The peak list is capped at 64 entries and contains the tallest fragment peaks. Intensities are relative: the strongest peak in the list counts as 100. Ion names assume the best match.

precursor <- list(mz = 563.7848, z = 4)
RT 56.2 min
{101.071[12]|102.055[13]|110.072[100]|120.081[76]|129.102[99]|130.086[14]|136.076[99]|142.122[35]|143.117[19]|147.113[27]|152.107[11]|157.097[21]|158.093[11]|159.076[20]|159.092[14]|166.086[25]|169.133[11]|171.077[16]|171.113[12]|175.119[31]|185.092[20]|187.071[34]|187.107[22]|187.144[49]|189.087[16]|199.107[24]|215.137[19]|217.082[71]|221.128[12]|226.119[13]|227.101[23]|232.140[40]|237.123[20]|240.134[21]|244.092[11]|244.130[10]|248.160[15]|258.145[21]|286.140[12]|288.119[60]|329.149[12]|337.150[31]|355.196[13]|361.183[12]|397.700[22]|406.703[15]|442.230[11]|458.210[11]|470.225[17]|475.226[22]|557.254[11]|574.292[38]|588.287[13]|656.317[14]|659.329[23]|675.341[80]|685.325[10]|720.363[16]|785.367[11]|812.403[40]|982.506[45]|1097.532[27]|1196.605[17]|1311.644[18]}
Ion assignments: [(175.119, "y1 +R"), (232.140, "y2 +G"), (361.183, "y3 +E"), (475.226, "y4 +N"), (574.292, "y5 +V"), (675.341, "y6 +T"), (812.403, "y7 +H"), (406.703, "y7++"), (982.506, "y9 +GL"), (1097.532, "y10 +D"), (1196.605, "y11 +V"), (656.317, "y12++ +D"), (720.363, "y13++ +K"), (215.137, "b2 +IT"), (158.093, "y1-NH3"), (397.700, "y7-H2O++"), (187.144, "a2"), (240.134, "internal-AVS-H2O"), (258.145, "internal-AVS"), (286.140, "internal-DAV"), (288.119, "internal-TDA"), (355.196, "internal-PEK"), (442.230, "internal-SPEK"), (470.225, "internal-PEKD"), (102.055, "immonium E"), (110.072, "immonium H")]
Putative peptide: ITDAVSPEKDVDGLHTVNEGR
Match probability: 99%
Lower-ranked matches: none found
PTMs: none; Calculated monoisotopic mass: 2251.1081 Da; Precursor mass error: +0.9 ppm; Matched intensity: 45%; Bond coverage: 13 of 20; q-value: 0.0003

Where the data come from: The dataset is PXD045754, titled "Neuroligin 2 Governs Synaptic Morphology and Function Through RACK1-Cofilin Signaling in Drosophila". The sample originates from Drosophila melanogaster. Recorded for this sample: extract: affinity pull-down. Peptides were generated by digestion with trypsin. Mass spectrometer Q Exactive, fragmentation HCD.